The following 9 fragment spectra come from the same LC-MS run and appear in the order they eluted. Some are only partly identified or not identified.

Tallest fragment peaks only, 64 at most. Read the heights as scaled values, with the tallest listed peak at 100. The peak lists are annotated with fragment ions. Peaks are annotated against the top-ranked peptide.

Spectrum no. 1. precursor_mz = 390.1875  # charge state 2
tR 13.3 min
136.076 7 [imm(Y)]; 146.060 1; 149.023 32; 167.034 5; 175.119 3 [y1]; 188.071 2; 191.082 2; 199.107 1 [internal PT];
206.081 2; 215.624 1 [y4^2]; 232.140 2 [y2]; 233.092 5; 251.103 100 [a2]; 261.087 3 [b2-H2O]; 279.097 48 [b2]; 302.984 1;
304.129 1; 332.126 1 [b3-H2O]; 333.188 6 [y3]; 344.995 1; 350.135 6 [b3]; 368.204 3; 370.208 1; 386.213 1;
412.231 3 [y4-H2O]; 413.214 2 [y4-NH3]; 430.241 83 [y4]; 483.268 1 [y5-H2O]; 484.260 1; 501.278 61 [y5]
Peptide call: DYAPTGR
Certainty: 99%
Source protein: FAD-dependent oxidoreductase domain-containing protein 2 (FOXRED2, Q8IWF2) | Observed mass: 778.360 Da

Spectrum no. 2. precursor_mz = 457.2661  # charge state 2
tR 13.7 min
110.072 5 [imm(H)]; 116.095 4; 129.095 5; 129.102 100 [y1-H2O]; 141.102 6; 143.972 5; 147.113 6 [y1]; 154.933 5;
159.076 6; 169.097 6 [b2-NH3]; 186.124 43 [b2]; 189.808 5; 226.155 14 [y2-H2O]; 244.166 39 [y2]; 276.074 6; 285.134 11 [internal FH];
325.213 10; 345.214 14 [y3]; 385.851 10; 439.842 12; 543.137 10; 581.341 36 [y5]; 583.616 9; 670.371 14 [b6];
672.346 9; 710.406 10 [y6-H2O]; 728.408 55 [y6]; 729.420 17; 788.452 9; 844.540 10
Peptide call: GKFHVTPK
Certainty: 99%
Source protein: FAD-dependent oxidoreductase domain-containing protein 2 (FOXRED2, Q8IWF2) | Observed mass: 912.518 Da

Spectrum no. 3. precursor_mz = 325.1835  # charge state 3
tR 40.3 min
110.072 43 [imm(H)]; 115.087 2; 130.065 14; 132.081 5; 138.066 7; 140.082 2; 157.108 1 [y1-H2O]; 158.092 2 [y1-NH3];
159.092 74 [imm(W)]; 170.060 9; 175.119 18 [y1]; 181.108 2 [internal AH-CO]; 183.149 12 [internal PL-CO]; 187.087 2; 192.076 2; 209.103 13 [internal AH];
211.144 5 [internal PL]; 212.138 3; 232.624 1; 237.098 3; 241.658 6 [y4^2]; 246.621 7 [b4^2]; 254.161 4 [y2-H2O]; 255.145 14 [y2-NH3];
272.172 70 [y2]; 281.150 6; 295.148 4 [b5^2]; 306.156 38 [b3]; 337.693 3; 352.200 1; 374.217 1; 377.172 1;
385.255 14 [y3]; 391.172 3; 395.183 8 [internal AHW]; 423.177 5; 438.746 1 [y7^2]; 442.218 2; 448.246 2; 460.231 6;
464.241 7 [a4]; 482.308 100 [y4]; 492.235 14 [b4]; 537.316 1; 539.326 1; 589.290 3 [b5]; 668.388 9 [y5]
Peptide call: PAHWPLPR
Certainty: 99%
Source protein: FAD-dependent oxidoreductase domain-containing protein 2 (FOXRED2, Q8IWF2) | Observed mass: 972.529 Da

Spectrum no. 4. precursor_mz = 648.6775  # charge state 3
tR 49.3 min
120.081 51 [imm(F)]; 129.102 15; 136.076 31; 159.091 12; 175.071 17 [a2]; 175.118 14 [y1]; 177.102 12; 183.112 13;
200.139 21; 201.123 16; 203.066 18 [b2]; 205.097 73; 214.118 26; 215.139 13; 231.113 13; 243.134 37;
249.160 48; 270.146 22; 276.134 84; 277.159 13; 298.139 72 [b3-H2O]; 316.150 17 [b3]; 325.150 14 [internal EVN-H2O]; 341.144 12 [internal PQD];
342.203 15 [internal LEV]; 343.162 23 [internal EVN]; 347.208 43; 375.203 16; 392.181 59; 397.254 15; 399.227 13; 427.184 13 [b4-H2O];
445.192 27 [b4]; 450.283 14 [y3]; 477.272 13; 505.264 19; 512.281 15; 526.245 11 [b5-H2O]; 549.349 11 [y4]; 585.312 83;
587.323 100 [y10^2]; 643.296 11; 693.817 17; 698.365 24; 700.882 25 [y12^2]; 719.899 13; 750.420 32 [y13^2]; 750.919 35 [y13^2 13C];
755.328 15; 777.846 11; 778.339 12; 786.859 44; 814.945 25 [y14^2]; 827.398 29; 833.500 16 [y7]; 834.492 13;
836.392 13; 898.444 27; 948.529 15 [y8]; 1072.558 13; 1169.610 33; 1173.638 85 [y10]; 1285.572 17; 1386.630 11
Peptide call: DSLEVNIPQDANVVFKR
Certainty: 99%
Source protein: Thioredoxin domain-containing protein 16 (TXNDC16, Q9P2K2) | Observed mass: 1943.011 Da

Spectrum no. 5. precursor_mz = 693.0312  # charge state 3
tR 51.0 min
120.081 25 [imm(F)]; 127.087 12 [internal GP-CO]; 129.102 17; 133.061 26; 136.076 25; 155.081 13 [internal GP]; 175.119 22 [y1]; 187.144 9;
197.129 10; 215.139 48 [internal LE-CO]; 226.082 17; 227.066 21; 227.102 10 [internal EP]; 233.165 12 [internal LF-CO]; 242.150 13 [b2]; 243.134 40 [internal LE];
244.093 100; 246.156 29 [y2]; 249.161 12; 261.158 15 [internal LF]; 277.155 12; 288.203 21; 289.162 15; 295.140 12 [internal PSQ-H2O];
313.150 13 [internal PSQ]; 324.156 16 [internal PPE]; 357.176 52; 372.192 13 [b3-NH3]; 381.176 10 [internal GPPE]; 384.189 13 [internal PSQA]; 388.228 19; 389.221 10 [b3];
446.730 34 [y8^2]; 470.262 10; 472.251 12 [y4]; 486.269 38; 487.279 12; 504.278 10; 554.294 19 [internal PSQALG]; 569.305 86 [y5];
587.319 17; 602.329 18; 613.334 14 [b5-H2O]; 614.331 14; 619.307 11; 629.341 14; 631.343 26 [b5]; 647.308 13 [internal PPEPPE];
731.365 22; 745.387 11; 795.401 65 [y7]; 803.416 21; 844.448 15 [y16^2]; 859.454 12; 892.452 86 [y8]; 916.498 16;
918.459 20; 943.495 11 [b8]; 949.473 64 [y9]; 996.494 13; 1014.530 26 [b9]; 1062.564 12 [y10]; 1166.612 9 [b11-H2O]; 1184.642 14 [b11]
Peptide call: QLFLEPSQALGPPEPPEAR selected as M+1
Certainty: 90%
Source protein: Pentatricopeptide repeat-containing protein 1, mitochondrial (PTCD1, O75127) | Observed mass: 2076.072 Da (M+1 peak)

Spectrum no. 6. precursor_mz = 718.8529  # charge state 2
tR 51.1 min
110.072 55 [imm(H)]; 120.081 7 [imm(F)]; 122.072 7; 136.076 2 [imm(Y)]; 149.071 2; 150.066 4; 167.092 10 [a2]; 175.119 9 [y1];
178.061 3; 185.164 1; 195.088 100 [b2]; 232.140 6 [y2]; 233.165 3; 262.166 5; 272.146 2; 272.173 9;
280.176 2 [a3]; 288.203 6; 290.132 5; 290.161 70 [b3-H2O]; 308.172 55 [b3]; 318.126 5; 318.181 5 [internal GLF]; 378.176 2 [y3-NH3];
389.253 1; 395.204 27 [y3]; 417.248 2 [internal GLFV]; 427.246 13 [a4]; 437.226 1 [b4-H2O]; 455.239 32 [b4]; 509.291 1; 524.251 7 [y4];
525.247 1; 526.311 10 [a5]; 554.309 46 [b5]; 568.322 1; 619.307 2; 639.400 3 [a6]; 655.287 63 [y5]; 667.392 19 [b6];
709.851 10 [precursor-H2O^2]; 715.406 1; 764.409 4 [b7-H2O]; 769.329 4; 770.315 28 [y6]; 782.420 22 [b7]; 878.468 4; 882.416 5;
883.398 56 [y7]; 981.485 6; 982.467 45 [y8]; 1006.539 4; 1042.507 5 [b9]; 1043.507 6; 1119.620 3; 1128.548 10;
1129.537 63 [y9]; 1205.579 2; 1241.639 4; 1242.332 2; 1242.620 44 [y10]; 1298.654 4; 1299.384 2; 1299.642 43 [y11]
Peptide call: HGLFVIN[Deamidated]MEYGR
Certainty: 99%
Source protein: FAD-dependent oxidoreductase domain-containing protein 2 (FOXRED2, Q8IWF2) | Observed mass: 1435.691 Da

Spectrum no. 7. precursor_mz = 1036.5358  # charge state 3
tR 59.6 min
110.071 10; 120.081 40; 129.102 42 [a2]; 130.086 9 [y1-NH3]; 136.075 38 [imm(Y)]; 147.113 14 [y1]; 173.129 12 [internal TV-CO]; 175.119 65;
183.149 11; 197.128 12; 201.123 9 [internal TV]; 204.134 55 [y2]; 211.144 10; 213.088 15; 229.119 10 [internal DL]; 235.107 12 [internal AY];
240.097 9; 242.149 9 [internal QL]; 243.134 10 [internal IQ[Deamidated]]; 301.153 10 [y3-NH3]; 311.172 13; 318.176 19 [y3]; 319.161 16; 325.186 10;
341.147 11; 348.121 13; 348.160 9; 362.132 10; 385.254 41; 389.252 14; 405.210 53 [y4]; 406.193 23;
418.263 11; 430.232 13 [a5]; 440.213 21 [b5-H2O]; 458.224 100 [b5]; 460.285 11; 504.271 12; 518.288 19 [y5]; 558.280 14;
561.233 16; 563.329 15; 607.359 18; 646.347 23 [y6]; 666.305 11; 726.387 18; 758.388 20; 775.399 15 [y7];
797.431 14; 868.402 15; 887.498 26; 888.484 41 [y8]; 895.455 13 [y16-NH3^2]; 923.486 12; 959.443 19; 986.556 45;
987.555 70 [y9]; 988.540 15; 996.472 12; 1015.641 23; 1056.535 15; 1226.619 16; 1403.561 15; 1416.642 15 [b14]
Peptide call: VGETAPPNAYTVTDLVEYSIVIQ[Deamidated]QLSNGK
Certainty: 45%
Alternatives: VGETAPPNAYTVTDLVEYSIVIQQLSNGK selected as M+1 - 40%
Source protein: Dolichyl-diphosphooligosaccharide--protein glycosyltransferase 48 kDa subunit (DDOST, P39656) | Observed mass: 3106.586 Da

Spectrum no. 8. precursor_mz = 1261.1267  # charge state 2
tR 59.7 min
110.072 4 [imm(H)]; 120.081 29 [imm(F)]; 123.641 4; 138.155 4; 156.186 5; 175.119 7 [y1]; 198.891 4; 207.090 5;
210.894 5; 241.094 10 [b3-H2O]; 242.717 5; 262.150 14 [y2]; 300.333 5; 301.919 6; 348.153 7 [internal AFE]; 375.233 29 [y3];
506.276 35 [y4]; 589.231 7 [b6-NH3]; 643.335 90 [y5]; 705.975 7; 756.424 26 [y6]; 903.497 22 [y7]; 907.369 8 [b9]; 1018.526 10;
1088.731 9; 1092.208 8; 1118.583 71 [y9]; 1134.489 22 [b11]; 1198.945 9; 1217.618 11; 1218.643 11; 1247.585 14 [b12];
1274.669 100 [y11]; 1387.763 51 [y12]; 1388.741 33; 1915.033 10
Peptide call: GNSAFETAENILGVTNFIHMLSR
Certainty: 99%
Source protein: FAD-dependent oxidoreductase domain-containing protein 2 (FOXRED2, Q8IWF2) | Observed mass: 2520.239 Da

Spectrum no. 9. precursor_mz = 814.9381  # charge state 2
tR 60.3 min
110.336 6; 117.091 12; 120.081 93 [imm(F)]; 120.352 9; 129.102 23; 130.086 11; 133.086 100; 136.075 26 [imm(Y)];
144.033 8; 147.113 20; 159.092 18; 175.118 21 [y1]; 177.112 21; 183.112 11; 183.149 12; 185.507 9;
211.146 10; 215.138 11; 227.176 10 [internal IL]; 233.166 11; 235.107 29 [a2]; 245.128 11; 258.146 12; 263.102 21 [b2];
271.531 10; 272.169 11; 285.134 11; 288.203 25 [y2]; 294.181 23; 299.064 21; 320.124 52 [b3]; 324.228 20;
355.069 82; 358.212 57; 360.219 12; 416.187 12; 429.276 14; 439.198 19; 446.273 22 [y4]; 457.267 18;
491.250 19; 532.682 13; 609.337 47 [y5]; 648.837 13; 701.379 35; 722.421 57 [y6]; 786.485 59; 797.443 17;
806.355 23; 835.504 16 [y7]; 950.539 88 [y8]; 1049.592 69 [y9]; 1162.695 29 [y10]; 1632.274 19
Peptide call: DFGFLVDILYSALR
Certainty: 99%
Source protein: E3 ubiquitin-protein ligase listerin (LTN1, O94822) | Observed mass: 1627.862 Da

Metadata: Sample from Homo sapiens. Proteins were proteolysed with trypsin. Frag. method: HCD.